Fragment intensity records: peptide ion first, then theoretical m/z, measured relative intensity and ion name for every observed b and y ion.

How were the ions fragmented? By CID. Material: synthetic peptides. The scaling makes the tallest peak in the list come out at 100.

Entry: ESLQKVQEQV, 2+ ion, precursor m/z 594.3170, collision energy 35
217.082	2	b2+
246.145	18	y2+
330.166	5	b3+
375.187	30	y3+
407.227	1	b7++
429.738	4	y7++
458.225	16	b4+
471.748	21	b8++
486.280	49	y8++
503.246	37	y4+
529.796	5	y9++
535.777	100	b9++
586.320	11	b5+
602.314	10	y5+
685.388	32	b6+
730.409	49	y6+
813.446	46	b7+
858.468	22	y7+
942.489	37	b8+
971.552	6	y8+
1070.548	3	b9+

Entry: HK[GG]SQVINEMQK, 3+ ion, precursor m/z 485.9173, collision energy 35
147.113	2	y1+
275.171	3	y2+
298.151	3	b4++
325.152	20	y5++
347.685	43	b5++
380.204	3	b2+
381.694	44	y6++
404.227	64	b6++
406.212	10	y3+
431.229	7	y7++
461.249	9	b7++
467.236	26	b3+
495.258	2	y8++
525.770	8	b8++
535.254	14	y4+
538.774	2	y9++
591.290	9	b9++
595.295	11	b4+
649.297	100	y5+
655.320	18	b10++
659.843	3	y10++
694.363	32	b5+
762.381	41	y6+
807.447	5	b6+
861.450	6	y7+

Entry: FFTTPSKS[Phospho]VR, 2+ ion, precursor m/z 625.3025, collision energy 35
175.119	2	y1+
274.187	77	y2+
295.144	33	b2+
328.660	12	y5++
377.186	20	y6++
396.192	18	b3+
405.213	3	b7++
427.710	24	y7++
441.186	19	y3+
478.234	33	y8++
497.239	28	b4+
538.247	2	b9++
551.768	24	y9++
569.281	13	y4+
594.292	20	b5+
656.313	19	y5+
753.365	100	y6+
809.419	17	b7+
854.413	20	y7+
955.461	21	y8+
976.418	34	b8+
1075.486	3	b9+
1102.529	5	y9+

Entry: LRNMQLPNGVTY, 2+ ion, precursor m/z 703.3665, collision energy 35
270.192	2	b2+
283.129	24	y2+
512.771	3	b9++
515.276	3	b4+
553.262	3	y5+
562.306	23	b10++
612.830	46	b11++
643.334	24	b5+
650.314	78	y6+
756.419	100	b6+
763.398	20	y7+
853.471	2	b7+
891.457	2	y8+
967.514	6	b8+
1024.536	3	b9+
1123.604	49	b10+
1136.541	3	y10+
1224.652	1	b11+

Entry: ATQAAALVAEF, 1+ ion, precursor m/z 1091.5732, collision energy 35
514.262	4	b6+
627.346	14	b7+
726.414	38	b8+
797.452	35	b9+
919.488	1	y9+
926.494	100	b10+
1020.536	2	y10+

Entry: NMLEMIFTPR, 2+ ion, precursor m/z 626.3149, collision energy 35
246.091	17	b2+
272.172	38	y2+
359.175	34	b3+
373.219	100	y3+
488.217	29	b4+
503.773	3	y8++
520.288	80	y4+
569.293	3	y9++
619.258	6	b5+
633.372	29	y5+
732.342	52	b6+
764.412	52	y6+
879.410	69	b7+
893.455	73	y7+
980.458	42	b8+
1006.539	66	y8+

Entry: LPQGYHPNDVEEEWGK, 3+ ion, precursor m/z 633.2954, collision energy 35
390.214	19	y3+
454.225	6	b8++
511.738	19	b9++
561.272	12	b10++
601.770	100	y10++
648.299	12	y5+
670.299	6	y11++
696.346	56	b6+
751.831	6	y12++
754.836	12	b13++
777.341	37	y6+
780.342	81	y13++
844.371	75	y14++
876.410	19	y7+
892.897	100	y15++
991.437	12	y8+
1202.532	12	y10+

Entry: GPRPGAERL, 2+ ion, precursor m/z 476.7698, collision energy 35
288.203	33	y2+
311.183	33	b3+
399.733	13	y7++
411.222	73	b8++
536.294	13	b6+
642.357	100	y6+
665.337	60	b7+

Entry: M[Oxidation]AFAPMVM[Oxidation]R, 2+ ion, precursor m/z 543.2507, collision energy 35
175.119	4	y1+
219.080	4	b2+
322.154	3	y2+
366.148	3	b3+
421.223	37	y3+
437.185	2	b4+
534.238	31	b5+
649.316	6	y5+
665.279	100	b6+
720.353	3	y6+
764.347	2	b7+
867.422	2	y7+
911.382	3	b8+

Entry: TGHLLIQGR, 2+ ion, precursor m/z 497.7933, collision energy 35
232.140	3	y2+
296.135	18	b3+
360.199	11	y3+
382.227	1	b7++
409.219	19	b4+
410.737	5	b8++
418.759	100	y7++
447.269	5	y8++
473.283	29	y4+
522.303	18	b5+
586.367	49	y5+
635.388	9	b6+
699.451	36	y6+
763.446	3	b7+
820.468	1	b8+

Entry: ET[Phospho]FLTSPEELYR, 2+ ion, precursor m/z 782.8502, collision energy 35
311.064	2	b2+
338.182	15	y2+
403.706	2	y6++
447.222	1	y7++
451.266	11	y3+
458.132	6	b3+
497.746	4	y8++
554.288	7	y9++
571.216	12	b4+
580.309	14	y4+
627.822	5	y10++
672.264	13	b5+
709.352	18	y5+
718.329	21	y11++
759.296	15	b6+
806.404	100	y6+
856.349	1	b7+
893.436	83	y7+
985.391	1	b8+
994.484	62	y8+
1107.568	20	y9+
1114.434	2	b9+
1227.518	2	b10+
1254.636	2	y10+
1390.581	3	b11+
1435.651	2	y11+

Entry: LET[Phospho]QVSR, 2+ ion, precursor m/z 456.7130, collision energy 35
175.119	17	y1+
243.134	84	b2+
245.143	5	y4++
262.151	86	y2+
335.650	4	y5++
361.219	53	y3+
400.171	17	y6++
424.148	52	b3+
489.278	67	y4+
552.207	13	b4+
651.275	22	b5+
670.292	100	y5+
738.307	7	b6+
799.335	16	y6+

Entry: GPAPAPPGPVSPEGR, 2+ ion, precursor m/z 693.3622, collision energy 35
226.119	1	b3+
232.140	2	y2+
394.208	7	b5+
448.235	2	y9++
458.236	4	y4+
491.261	1	b6+
496.762	100	y10++
532.280	2	y11++
545.268	4	y5+
580.807	40	y12++
588.314	2	b7+
616.325	6	y13++
644.336	2	y6+
645.336	3	b8+
664.852	2	y14++
741.389	2	y7+
798.410	2	y8+
841.457	3	b10+
895.463	7	y9+
928.489	4	b11+
992.516	27	y10+
1063.553	2	y11+
1154.584	2	b13+
1160.606	4	y12+
1231.643	1	y13+

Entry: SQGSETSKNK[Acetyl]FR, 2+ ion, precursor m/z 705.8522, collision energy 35
216.098	5	b2+
273.119	4	b3+
322.187	13	y2+
360.151	2	b4+
411.235	1	y6++
461.759	5	y7++
489.194	4	b5+
492.293	15	y3+
526.280	4	y8++
545.262	2	b10++
569.796	10	y9++
590.242	6	b6+
598.307	100	y10++
606.336	56	y4+
618.796	2	b11++
662.336	8	y11++
677.274	4	b7+
734.431	24	y5+
805.369	8	b8+
821.463	47	y6+
919.412	5	b9+
922.510	57	y7+
1051.553	18	y8+
1089.517	8	b10+
1138.585	8	y9+
1195.607	40	y10+
1236.585	10	b11+